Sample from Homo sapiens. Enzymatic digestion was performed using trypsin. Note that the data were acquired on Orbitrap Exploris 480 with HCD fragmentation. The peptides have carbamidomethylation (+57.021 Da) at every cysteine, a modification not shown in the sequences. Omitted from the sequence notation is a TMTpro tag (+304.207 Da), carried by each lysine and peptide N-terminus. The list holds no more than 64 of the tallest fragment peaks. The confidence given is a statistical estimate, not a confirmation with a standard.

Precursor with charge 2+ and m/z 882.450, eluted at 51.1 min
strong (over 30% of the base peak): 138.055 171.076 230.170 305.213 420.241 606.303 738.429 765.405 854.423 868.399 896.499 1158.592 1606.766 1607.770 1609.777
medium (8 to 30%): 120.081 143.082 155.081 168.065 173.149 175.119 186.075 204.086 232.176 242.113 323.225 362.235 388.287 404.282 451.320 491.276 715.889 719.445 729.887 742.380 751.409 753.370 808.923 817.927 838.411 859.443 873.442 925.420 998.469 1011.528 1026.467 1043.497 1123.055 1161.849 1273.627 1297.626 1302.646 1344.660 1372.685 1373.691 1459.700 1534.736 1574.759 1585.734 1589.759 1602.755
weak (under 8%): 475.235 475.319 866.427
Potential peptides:
  DADFN[Deamidated]GTKASE, confident, 99%
Modified residues: deamidation on N5 | Backbone bonds with an ion: 10 of 10 | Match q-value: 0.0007 | Observed mass: 1762.885 Da | Order not fixed by the main ion series: none
Fragment ions: 120.08 imm(F), 305.21 cleaved tag, 420.24 b1, 491.28 b2, 606.30 b3, 729.89 b8^2, 738.43 y4, 753.37 b4, 765.41 b9^2, 808.92 b10^2, 868.40 b5, 873.44 prec-18^2, 896.50 y6, 925.42 b6, 998.47 a7, 1011.53 y7, 1026.47 b7, 1158.59 y8, 1273.63 y9, 1344.66 y10